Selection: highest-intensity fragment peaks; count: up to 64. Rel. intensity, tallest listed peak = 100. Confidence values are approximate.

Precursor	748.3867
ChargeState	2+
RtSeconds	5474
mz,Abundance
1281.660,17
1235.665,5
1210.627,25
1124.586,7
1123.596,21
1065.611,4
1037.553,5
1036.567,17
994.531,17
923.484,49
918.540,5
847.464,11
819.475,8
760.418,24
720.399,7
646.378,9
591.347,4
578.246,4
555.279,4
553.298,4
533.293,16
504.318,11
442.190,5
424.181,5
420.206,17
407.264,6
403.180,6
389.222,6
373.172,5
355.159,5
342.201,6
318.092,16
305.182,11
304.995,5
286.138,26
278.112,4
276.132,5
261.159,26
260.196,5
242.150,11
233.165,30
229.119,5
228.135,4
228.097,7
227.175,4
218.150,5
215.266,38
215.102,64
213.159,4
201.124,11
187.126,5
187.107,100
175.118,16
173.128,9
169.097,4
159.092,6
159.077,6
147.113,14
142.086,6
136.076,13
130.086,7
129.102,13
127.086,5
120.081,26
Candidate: DVASSLYNLLDSAK (prob. 99%)
Modifications: none | Chemical formula: C65H106N16O24 | Precursor error: +1.5 ppm | Matched intensity: 61% | Cleavages seen: 12 of 13 | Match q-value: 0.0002
Fragment assignments: 147.11 is y1 +K; 218.15 is y2 +A; 305.18 is y3 +S; 420.21 is y4 +D; 533.29 is y5 +L; 646.38 is y6 +L; 760.42 is y7 +N; 923.48 is y8 +Y; 1036.57 is y9 +L; 1123.60 is y10 +S; 1210.63 is y11 +S; 1281.66 is y12 +A; 215.10 is b2 +DV; 286.14 is b3 +A; 373.17 is b4 +S; 129.10 is y1-18; 130.09 is y1-17; 201.12 is y2-17; 403.18 is y4-17; 553.30 is y10-18^2+; 355.16 is b4-18; 442.19 is b5-18; 555.28 is b6-18; 187.11 is a2; 159.08 is internal-AS; 227.18 is internal-LL; 228.14 is internal-NL; 229.12 is internal-LD; 278.11 is internal-YN; 342.20 is internal-LLD; 136.08 is Imm-Y

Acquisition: Digestion protease: trypsin. Acquisition details: instrument Q Exactive HF-X, fragmentation HCD.